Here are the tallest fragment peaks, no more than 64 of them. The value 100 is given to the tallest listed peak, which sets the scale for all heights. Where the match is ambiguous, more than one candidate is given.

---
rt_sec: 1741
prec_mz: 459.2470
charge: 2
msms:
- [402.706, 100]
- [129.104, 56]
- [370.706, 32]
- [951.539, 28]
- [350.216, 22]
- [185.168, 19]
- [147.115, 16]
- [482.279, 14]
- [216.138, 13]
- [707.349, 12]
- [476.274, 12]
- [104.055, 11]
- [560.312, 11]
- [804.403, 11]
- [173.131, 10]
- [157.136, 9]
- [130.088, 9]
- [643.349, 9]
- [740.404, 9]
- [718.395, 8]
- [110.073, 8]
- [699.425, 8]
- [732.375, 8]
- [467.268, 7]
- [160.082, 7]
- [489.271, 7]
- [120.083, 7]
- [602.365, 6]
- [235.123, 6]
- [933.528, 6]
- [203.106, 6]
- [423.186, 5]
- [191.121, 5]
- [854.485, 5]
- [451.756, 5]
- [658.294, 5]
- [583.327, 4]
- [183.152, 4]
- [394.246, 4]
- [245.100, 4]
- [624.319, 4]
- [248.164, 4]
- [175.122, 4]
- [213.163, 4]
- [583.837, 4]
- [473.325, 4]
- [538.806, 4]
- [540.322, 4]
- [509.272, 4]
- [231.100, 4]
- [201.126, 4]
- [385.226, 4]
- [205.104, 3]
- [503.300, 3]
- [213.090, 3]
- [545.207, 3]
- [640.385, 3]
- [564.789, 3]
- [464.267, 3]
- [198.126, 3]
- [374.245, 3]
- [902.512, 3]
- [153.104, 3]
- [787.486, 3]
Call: IPM(ox)GENLK, 99%
Modified residues: oxidation on M3
Precursor error: +11.6 ppm
Cleavages seen: 6 of 7
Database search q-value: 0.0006
Source protein: 2,3-bisphosphoglycerate-dependent phosphoglycerate mutase (gpmA, A0A2R8A334)
Position in protein: 145-152
Organism: Carnobacterium divergens
Measured neutral mass: 916.479 Da
Order not fixed by the main ion series: G4-E5
Annotated peaks:
  402.706 y7++
  129.104 y1-H2O+
  370.706 y7-CH4SO++
  147.115 y1+
  707.349 y6+
  104.055 immonium M
  560.312 y5+
  804.403 y7+
  130.088 y1-NH3+
  643.349 y6-CH4SO+
  740.404 y7-CH4SO+
  658.294 b6+
  183.152 a2+
  545.207 int. PM(ox)GEN
  374.245 y3+

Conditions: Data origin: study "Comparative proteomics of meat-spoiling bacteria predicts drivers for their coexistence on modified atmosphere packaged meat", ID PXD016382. Conditions of this sample: material: bacterial cells; medium: meat simulation medium; time: exponential growth phase. enzyme=trypsin. Data were collected with HCD fragmentation on Q Exactive HF-X.